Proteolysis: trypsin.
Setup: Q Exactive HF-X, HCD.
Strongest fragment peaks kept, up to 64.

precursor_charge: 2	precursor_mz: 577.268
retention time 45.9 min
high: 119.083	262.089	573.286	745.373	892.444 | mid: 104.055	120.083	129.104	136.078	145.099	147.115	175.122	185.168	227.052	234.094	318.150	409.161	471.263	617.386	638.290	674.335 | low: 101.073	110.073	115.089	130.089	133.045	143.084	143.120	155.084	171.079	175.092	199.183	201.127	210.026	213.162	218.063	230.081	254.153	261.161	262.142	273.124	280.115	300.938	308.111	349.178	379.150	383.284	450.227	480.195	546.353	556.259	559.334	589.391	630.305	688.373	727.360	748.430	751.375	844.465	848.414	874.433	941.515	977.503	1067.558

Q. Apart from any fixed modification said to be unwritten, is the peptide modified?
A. Yes, list carbamidomethylation on C2.

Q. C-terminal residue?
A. Arginine, R.

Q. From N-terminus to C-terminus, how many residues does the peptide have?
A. It has 9 residues.

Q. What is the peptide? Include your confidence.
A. TC(cam)FATPWDR, confident, 99%

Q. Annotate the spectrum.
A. immonium F = 120.08 | immonium C(cam) = 133.05 | y1 = 175.12 | a2 = 234.09 | b2 = 262.09 | y2-NH3 = 273.12 | int(C(cam)F-CO) = 280.12 | int(C(cam)F) = 308.11 | int(C(cam)FA) = 379.15 | b3 = 409.16 | b4 = 480.20 | y4-NH3 = 556.26 | y4 = 573.29 | y5 = 674.34 | y6-H2O = 727.36 | y6 = 745.37 | y7-H2O = 874.43 | y7 = 892.44

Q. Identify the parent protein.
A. Ribosomal protein S18 alanine N-acetyltransferase (rimI, A0A2X0QX38, Brochothrix thermosphacta), residues 24 to 32.

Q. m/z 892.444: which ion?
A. The peak at m/z 892.444 is assigned to y7, which represents the last 7 residues (FATPWDR), charge 1+.

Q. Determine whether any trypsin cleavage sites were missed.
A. No.

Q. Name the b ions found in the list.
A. b2, b3 and b4.